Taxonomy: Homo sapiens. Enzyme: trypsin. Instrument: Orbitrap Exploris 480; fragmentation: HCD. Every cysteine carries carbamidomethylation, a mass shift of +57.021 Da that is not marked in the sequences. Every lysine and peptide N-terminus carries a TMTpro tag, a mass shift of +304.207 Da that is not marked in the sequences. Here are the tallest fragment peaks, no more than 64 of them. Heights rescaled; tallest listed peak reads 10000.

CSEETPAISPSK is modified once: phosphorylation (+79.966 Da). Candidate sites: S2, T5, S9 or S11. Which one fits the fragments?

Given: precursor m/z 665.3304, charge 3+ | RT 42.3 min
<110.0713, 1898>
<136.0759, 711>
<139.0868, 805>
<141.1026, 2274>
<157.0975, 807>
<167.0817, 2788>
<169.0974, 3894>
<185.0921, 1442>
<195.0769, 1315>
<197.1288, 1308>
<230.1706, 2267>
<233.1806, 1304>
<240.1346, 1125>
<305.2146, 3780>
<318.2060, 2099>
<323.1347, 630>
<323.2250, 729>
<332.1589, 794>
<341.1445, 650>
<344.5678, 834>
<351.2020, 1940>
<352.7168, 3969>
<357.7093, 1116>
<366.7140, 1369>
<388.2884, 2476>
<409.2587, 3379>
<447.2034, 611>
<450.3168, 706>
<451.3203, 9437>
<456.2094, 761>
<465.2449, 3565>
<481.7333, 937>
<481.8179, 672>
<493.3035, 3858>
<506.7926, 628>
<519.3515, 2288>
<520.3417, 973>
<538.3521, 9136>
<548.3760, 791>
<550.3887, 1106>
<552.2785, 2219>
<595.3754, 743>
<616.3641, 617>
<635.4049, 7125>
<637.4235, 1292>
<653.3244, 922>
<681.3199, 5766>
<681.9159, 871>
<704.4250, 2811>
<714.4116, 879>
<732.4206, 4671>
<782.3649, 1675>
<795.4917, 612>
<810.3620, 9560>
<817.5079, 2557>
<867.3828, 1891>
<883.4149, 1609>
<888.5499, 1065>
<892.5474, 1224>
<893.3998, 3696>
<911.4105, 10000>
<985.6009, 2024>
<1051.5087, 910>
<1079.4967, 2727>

The modification is assigned to S9: CSEETPAIS[Phospho]PSK. S9 accounts for y3++ at 318.2060, y2 at 538.3521 and y3 at 635.4049, which S11 cannot do. For b5 at 911.4105 and b7 at 1079.4967, S9 gives a match and placement on T5 gives none. It is S9, and not S2, that fits b3 at 681.3199, b4 at 810.3620 and b5 at 911.4105.

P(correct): 0.99
Marked peaks: internal PA-CO = 141.10 | internal PS-CO = 157.10 | internal PS-H2O = 167.08 | internal PA = 169.10 | internal PS = 185.09 | intact tag = 305.21 | y3++ = 318.21 | y4-H3PO4++ = 352.72 | y5-H3PO4++ = 409.26 | y1 = 451.32 | b1 = 465.24 | y7-H3PO4++ = 493.30 | y2-H2O = 520.34 | y2 = 538.35 | b2 = 552.28 | y3 = 635.40 | a3 = 653.32 | b3 = 681.32 | y4-H3PO4 = 704.43 | a4 = 782.36 | b4 = 810.36 | y5-H3PO4 = 817.51 | a5 = 883.41 | y6-H3PO4 = 888.55 | b5-H2O = 893.40 | b5 = 911.41 | y7-H3PO4 = 985.60 | a7 = 1051.51 | b7 = 1079.50